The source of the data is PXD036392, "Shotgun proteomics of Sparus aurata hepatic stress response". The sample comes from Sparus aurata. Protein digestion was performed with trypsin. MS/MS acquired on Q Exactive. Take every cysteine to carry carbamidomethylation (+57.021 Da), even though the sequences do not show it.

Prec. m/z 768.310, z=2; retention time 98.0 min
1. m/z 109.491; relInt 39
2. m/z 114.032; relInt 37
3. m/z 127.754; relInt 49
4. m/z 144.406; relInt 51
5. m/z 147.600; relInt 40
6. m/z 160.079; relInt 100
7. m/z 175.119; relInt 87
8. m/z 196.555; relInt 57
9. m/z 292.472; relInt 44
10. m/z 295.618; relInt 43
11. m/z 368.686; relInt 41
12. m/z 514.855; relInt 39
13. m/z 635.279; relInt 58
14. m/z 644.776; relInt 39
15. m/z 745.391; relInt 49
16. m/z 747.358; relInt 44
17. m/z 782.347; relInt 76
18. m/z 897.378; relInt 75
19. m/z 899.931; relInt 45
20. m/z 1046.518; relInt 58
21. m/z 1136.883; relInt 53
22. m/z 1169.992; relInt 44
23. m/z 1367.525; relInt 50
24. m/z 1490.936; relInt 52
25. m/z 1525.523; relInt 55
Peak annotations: y1 175.119, y5 635.279, y6 782.347, y7 897.378
Plausible peptides:
- MTGSDFDFAEMER (0.90)
PTMs: none
Formula: C64H94N16O24S2
Intensity explained: 22%
Cleavages seen: 4 of 12
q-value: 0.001
Protein match: Rab GDP dissociation inhibitor (GDI2, A0A671WL85)
Residues: 421-433
Order taken from the database: M1-F6, A9-E12